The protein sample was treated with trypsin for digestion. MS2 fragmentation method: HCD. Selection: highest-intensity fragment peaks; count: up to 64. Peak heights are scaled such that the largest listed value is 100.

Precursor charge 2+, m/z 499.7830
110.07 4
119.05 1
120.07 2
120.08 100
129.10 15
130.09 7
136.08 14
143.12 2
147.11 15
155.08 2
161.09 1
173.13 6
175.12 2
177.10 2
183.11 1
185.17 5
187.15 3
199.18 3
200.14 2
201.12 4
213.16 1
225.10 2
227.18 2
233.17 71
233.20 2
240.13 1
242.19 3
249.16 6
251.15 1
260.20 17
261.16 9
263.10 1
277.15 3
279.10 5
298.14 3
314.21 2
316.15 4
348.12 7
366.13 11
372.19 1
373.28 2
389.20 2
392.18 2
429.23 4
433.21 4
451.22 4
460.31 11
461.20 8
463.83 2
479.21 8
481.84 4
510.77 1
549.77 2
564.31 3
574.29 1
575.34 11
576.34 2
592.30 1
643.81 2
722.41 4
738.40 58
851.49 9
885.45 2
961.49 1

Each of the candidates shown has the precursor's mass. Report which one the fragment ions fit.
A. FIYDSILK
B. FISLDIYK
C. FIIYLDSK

It's A: FIYDSILK. Matched b and y ions by option: 8 for A, 4 for B and 4 for C.

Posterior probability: 99%
Explained peaks: y1+ +K at 147.11 | y2+ +L at 260.20 | y3+ +I at 373.28 | y4+ +S at 460.31 | y5+ +D at 575.34 | y6+ +Y at 738.40 | y7+ +I at 851.49 | b2+ +FI at 261.16 | y1-H2O+ at 129.10 | y1-NH3+ at 130.09 | y2-H2O+ at 242.19 | a2+ at 233.17 | internal-SI-CO at 173.13 | internal-SI-H2O at 183.11 | internal-IL-CO at 199.18 | internal-SI at 201.12 | internal-IL at 227.18 | internal-IY-CO at 249.16 | internal-IY at 277.15 | internal-YD at 279.10 | internal-DSI-H2O at 298.14 | internal-SIL at 314.21 | internal-DSI at 316.15 | internal-YDS-H2O at 348.12 | internal-YDS at 366.13 | internal-IYD at 392.18 | internal-DSIL at 429.23 | internal-IYDS at 479.21 | imm F at 120.08 | imm Y at 136.08